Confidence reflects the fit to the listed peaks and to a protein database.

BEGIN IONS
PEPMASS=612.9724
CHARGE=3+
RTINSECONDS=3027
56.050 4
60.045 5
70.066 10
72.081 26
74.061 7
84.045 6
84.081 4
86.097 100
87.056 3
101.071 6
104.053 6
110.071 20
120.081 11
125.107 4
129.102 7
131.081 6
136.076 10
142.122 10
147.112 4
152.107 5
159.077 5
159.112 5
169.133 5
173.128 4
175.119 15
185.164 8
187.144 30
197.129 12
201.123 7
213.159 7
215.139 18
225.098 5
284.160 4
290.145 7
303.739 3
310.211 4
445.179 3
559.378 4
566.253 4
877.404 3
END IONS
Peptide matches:
* SASAQEQDSSGMVLSIVK | 0.60
* another sequence or form | 0.40
Observed mass: 1835.895 Da
Fragment matches: y1 147.11 | y1++ 74.06 | y5 559.38 | b2 159.08 | y1-H2O 129.10 | y4-NH3++ 215.14 | a1 60.05 | a2 131.08 | int LS-CO 173.13 | int VL-CO 185.16 | int LS 201.12 | int VL 213.16 | V immonium 72.08 | E-H2O immonium 84.05 | K-NH3 immonium 84.08 | L/I immonium 86.10 | Q immonium 101.07 | M immonium 104.05

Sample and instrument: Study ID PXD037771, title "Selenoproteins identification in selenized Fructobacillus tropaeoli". Source organism: Fructobacillus tropaeoli. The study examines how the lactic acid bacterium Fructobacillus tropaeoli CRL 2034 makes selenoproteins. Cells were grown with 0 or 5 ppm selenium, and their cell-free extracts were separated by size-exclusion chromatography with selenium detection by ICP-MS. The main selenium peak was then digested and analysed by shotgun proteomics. Conditions of this sample: strain: CRL 2034; material: cell-free extract; medium: MRSf; time: 24 h growth; extract: size-exclusion chromatography selenium peak fraction, trypsin digest. The sample was digested using trypsin. Note that the data were acquired on Q Exactive HF with HCD fragmentation.